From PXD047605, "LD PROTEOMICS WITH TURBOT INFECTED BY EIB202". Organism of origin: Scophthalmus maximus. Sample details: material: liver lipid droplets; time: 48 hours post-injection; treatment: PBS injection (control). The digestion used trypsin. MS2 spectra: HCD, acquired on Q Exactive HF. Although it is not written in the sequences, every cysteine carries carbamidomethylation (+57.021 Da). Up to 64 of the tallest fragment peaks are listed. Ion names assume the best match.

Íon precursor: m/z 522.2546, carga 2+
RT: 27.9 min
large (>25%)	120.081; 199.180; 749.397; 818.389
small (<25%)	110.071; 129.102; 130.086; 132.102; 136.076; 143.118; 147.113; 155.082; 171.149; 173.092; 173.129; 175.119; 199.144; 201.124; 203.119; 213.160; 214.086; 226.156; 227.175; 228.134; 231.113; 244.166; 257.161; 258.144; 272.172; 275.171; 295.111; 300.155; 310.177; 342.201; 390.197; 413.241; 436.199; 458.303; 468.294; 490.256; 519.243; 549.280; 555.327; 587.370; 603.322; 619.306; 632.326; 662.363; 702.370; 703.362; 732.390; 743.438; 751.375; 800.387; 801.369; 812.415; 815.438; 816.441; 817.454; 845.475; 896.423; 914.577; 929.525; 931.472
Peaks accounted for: 175.119 = y1, 436.199 = y3, 549.280 = y4, 662.363 = y5, 749.397 = y6, 896.423 = y7, 295.111 = b2, 231.113 = b2-CH4SO, 490.256 = parent-CH4SO^2, 120.081 = immonium F
Potential peptides: {"FM[+15.9949]SILCTR": "90%"}
Formula: C44H74N12O13S2
Calculated mass: 1042.4940 Da
Bonds covered: 6 of 7
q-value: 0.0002
Neutral mass: 1042.495 Da
Likely also present: LLDALEDQK [z=2] - 147.113 = y1, 227.175 = b2, 275.171 = y2, 342.201 = b3, 390.197 = y3, 413.241 = b4, 519.243 = y4, 632.326 = y5, 703.362 = y6, 818.389 = y7, 931.472 = y8